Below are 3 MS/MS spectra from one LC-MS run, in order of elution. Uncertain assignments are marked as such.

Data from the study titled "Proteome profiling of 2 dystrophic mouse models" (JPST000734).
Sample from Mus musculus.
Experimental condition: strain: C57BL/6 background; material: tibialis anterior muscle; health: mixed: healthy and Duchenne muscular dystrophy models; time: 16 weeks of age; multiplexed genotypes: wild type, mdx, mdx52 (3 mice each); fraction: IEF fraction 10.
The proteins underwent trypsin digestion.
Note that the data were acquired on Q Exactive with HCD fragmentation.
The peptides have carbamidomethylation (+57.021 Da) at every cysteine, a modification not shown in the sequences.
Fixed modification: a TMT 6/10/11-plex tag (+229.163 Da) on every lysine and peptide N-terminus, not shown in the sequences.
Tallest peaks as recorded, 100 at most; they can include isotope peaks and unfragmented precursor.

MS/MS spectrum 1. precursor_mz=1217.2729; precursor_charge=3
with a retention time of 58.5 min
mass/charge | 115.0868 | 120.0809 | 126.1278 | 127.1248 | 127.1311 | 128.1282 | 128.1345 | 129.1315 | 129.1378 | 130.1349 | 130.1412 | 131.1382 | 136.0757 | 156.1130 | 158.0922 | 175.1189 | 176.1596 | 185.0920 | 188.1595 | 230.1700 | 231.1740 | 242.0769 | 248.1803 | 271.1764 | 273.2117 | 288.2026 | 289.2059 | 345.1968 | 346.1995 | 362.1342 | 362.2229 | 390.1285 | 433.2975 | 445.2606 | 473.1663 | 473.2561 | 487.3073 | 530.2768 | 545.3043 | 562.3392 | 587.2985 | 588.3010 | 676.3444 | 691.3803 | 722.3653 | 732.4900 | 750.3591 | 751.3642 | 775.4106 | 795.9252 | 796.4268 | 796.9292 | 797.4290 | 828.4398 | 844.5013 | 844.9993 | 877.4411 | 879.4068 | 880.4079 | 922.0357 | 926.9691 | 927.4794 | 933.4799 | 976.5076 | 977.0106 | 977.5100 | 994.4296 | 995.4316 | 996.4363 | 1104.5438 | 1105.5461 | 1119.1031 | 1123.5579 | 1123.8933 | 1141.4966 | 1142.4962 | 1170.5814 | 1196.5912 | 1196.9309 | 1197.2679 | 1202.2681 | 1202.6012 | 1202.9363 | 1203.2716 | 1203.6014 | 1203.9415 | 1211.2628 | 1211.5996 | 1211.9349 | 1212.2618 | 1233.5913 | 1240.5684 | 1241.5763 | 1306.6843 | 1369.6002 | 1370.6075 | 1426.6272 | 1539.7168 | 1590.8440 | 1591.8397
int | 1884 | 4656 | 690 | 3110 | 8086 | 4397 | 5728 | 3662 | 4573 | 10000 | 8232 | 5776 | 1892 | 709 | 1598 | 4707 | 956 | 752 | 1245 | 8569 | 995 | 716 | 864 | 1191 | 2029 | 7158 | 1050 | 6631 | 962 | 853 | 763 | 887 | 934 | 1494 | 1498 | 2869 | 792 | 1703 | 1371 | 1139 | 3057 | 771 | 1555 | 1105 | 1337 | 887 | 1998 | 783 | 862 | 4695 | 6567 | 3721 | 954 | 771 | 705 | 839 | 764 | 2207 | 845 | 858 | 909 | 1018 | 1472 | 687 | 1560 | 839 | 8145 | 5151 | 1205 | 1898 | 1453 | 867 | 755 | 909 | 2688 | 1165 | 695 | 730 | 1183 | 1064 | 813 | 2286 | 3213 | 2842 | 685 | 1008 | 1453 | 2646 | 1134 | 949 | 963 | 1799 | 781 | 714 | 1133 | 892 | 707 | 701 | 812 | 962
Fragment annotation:
m/z 175.1189: y1 +R
m/z 288.2026: y2 +L
m/z 545.3043: y5 +GAE
m/z 676.3444: y6 +M
m/z 775.4106: y7 +V
m/z 933.4799: y9 +GT
m/z 1104.5438: y11 +GN
m/z 1233.5913: y12 +E
m/z 1590.8440: y13 +K
m/z 795.9252: y13 2+
m/z 926.9691: y15 2+ +FD
m/z 976.5076: y16 2+ +V
m/z 345.1968: b1 +D
m/z 473.2561: b2 +Q
m/z 530.2768: b3 +G
m/z 587.2985: b4 +G
m/z 750.3591: b5 +Y
m/z 879.4068: b6 +E
m/z 994.4296: b7 +D
m/z 1141.4966: b8 +F
m/z 1240.5684: b9 +V
m/z 1369.6002: b10 +E
m/z 1426.6272: b11 +G
m/z 1539.7168: b12 +L
m/z 158.0922: y1-NH3
m/z 271.1764: y2-NH3
m/z 445.2606: a2
m/z 722.3653: a5
m/z 487.3073: internal-KE
m/z 120.0809: F immonium
m/z 136.0757: Y immonium
m/z 230.1700: intact tag
m/z 126.1278: tag reporter
m/z 127.1248: tag reporter
m/z 127.1311: tag reporter
m/z 128.1282: tag reporter
m/z 128.1345: tag reporter
m/z 129.1315: tag reporter
m/z 129.1378: tag reporter
m/z 130.1349: tag reporter
m/z 130.1412: tag reporter
m/z 131.1382: tag reporter
m/z 231.1740: intact tag iso1
m/z 289.2059: y2 iso1
m/z 346.1995: b1 iso1
m/z 588.3010: b4 iso1
m/z 751.3642: b5 iso1
m/z 796.4268: y13 2+ iso1
m/z 796.9292: y13 2+ iso2
m/z 797.4290: y13 2+ iso3
m/z 880.4079: b6 iso1
m/z 977.0106: y16 2+ iso1
m/z 977.5100: y16 2+ iso2
m/z 995.4316: b7 iso1
m/z 996.4363: b7 iso2
m/z 1105.5461: y11 iso1
m/z 1142.4962: b8 iso1
m/z 1241.5763: b9 iso1
m/z 1370.6075: b10 iso1
m/z 1591.8397: y13 iso1
Candidate: DQGGYEDFVEGLRVFDKEGNGTVMGAELR at M+3 0.90
Mods: only the fixed ones | Formula: C153[13C]8H250N40[15N]2O52S | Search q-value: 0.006 | Protein match: Myosin light chain 1/3, skeletal muscle isoform (Myl1, P05977) | Position in protein: 119-147

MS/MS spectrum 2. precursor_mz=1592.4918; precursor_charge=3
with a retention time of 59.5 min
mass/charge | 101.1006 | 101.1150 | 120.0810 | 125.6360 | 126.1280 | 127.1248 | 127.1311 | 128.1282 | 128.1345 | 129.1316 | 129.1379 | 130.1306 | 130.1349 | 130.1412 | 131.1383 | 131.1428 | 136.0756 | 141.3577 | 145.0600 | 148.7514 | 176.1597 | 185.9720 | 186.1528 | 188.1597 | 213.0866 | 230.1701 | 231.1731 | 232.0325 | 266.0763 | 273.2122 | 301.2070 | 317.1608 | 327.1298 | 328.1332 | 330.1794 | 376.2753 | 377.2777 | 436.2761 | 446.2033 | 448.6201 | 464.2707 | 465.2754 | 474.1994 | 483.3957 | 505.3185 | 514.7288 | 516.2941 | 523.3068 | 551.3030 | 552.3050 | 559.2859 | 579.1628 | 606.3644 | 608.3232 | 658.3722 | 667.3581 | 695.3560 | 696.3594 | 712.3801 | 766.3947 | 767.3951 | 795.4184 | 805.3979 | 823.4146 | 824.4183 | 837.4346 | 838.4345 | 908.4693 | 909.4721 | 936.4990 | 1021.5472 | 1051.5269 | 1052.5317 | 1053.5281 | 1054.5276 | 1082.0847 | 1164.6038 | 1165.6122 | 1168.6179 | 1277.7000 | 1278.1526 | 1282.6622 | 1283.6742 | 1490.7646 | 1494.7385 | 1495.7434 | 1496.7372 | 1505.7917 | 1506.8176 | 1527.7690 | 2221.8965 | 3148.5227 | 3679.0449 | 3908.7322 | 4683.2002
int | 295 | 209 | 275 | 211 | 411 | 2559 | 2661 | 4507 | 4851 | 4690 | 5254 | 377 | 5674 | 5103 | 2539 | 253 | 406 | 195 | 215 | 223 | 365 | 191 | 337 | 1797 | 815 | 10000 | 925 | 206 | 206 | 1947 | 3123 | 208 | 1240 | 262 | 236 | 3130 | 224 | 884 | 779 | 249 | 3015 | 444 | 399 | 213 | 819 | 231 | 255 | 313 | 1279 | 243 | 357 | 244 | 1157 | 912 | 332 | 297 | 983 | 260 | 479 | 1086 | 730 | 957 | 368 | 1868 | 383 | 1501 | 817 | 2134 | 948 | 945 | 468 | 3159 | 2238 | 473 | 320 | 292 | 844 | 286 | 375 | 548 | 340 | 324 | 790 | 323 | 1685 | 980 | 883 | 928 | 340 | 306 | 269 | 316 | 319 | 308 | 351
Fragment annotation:
m/z 376.2753: y1 +K
m/z 505.3185: y2 +E
m/z 606.3644: y3 +T
m/z 766.3947: y4 +C
m/z 837.4346: y5 +A
m/z 908.4693: y6 +A
m/z 1021.5472: y7 +I
m/z 1168.6179: y8 +F
m/z 1282.6622: y9 +N
m/z 1494.7385: y11 +PD
m/z 301.2070: b1 +A
m/z 464.2707: b2 +Y
m/z 551.3030: b3 +S
m/z 608.3232: b4 +G
m/z 695.3560: b5 +S
m/z 823.4146: b6 +Q
m/z 936.4990: b7 +I
m/z 1051.5269: b8 +D
m/z 1164.6038: b9 +I
m/z 1277.7000: b10 +L
m/z 1505.7917: b12 +ID
m/z 1082.0847: b16 2+
m/z 1527.7690: b24 2+
m/z 795.4184: y12-H2O 2+
m/z 805.3979: b6-H2O
m/z 273.2122: a1
m/z 436.2761: a2
m/z 523.3068: a3
m/z 667.3581: a5
m/z 145.0600: internal-SG
m/z 213.0866: internal-PD
m/z 327.1298: internal-PDN
m/z 474.1994: internal-PDNF
m/z 658.3722: internal-DQGK
m/z 120.0810: F immonium
m/z 136.0756: Y immonium
m/z 230.1701: intact tag
m/z 126.1280: tag reporter
m/z 127.1248: tag reporter
m/z 127.1311: tag reporter
m/z 128.1282: tag reporter
m/z 128.1345: tag reporter
m/z 129.1316: tag reporter
m/z 129.1379: tag reporter
m/z 130.1306: tag reporter
m/z 130.1349: tag reporter
m/z 130.1412: tag reporter
m/z 131.1383: tag reporter
m/z 131.1428: tag reporter
m/z 231.1731: intact tag iso1
m/z 328.1332: internal-PDN iso1
m/z 377.2777: y1 iso1
m/z 465.2754: b2 iso1
m/z 552.3050: b3 iso1
m/z 696.3594: b5 iso1
m/z 767.3951: y4 iso1
m/z 824.4183: b6 iso1
m/z 838.4345: y5 iso1
m/z 909.4721: y6 iso1
m/z 1052.5317: b8 iso1
m/z 1053.5281: b8 iso2
m/z 1054.5276: b8 iso3
m/z 1165.6122: b9 iso1
m/z 1283.6742: y9 iso1
m/z 1495.7434: y11 iso1
m/z 1496.7372: y11 iso2
Candidate: AYSGSQIDILIDQGKDDEFLSN[Deamidated]GQLLPDNFIAACTEK at M+1 0.45; alternatively AYSGSQIDILIDQGKDDEFLSNGQLLPDNFIAACTEK at M+2 0.40; alternatively anything else 0.15
Protein match: S-formylglutathione hydrolase (Esd, Q9R0P3) | Position in protein: 210-246

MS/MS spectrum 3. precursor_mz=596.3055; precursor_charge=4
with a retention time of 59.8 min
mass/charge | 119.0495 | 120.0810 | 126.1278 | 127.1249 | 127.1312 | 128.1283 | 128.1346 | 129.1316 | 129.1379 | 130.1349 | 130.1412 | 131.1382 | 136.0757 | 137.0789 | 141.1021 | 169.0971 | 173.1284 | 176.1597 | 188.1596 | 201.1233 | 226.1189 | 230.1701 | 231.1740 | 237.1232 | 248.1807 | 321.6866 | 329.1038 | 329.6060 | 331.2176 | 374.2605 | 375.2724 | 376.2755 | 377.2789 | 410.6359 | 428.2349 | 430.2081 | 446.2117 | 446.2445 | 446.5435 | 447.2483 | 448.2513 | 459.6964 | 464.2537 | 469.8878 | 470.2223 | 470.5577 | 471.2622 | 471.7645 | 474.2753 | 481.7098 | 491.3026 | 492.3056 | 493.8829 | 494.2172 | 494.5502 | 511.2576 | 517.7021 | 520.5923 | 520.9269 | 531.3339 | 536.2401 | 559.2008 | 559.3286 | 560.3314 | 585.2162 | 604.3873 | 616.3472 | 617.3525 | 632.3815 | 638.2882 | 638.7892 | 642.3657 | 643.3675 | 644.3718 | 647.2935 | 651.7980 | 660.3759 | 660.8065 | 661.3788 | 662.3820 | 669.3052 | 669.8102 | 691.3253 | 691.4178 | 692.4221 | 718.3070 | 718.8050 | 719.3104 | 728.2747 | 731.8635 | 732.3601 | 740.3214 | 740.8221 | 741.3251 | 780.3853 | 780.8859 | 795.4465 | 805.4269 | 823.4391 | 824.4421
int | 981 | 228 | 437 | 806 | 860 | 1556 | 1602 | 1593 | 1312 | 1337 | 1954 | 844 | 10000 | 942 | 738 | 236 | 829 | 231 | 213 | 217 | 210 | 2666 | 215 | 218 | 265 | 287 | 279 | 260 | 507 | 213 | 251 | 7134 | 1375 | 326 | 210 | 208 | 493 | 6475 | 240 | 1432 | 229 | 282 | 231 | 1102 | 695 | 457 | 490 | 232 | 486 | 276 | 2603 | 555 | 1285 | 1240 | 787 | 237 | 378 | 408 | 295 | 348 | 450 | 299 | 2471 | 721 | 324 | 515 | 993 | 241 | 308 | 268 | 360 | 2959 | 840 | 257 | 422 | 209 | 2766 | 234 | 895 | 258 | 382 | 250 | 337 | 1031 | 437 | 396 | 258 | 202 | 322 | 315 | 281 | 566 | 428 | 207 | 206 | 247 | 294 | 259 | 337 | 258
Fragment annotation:
m/z 376.2755: y1 +K
m/z 491.3026: y2 +D
m/z 604.3873: y3 +I
m/z 691.4178: y4 +S
m/z 731.8635: y11 2+
m/z 780.3853: y12 2+ +P
m/z 331.2176: b1 +T
m/z 446.2445: b2 +D
m/z 559.3286: b3 +I
m/z 660.3759: b4 +T
m/z 823.4391: b5 +Y
m/z 474.2753: y2-NH3
m/z 428.2349: b2-H2O
m/z 642.3657: b4-H2O
m/z 805.4269: b5-H2O
m/z 531.3339: a3
m/z 632.3815: a4
m/z 795.4465: a5
m/z 141.1021: internal-PA-CO
m/z 169.0971: internal-PA
m/z 173.1284: internal-IS-CO
m/z 201.1233: internal-IS
m/z 226.1189: internal-PAG
m/z 120.0810: F immonium
m/z 136.0757: Y immonium
m/z 230.1701: intact tag
m/z 126.1278: tag reporter
m/z 127.1249: tag reporter
m/z 127.1312: tag reporter
m/z 128.1283: tag reporter
m/z 128.1346: tag reporter
m/z 129.1316: tag reporter
m/z 129.1379: tag reporter
m/z 130.1349: tag reporter
m/z 130.1412: tag reporter
m/z 131.1382: tag reporter
m/z 137.0789: Y immonium iso1
m/z 231.1740: intact tag iso1
m/z 377.2789: y1 iso1
m/z 447.2483: b2 iso1
m/z 448.2513: b2 iso2
m/z 492.3056: y2 iso1
m/z 560.3314: b3 iso1
m/z 643.3675: b4-H2O iso1
m/z 644.3718: b4-H2O iso2
m/z 661.3788: b4 iso1
m/z 662.3820: b4 iso2
m/z 692.4221: y4 iso1
m/z 732.3601: y11 2+ iso1
m/z 780.8859: y12 2+ iso1
m/z 824.4421: b5 iso1
Candidate: TDITYPAGFMDVISIDK with a calcium ion in place of two protons (+37.947 Da) (unlocalised) 0.90
Protein match: Small ribosomal subunit protein eS4 (Rps4x, P62702) | Position in protein: 78-94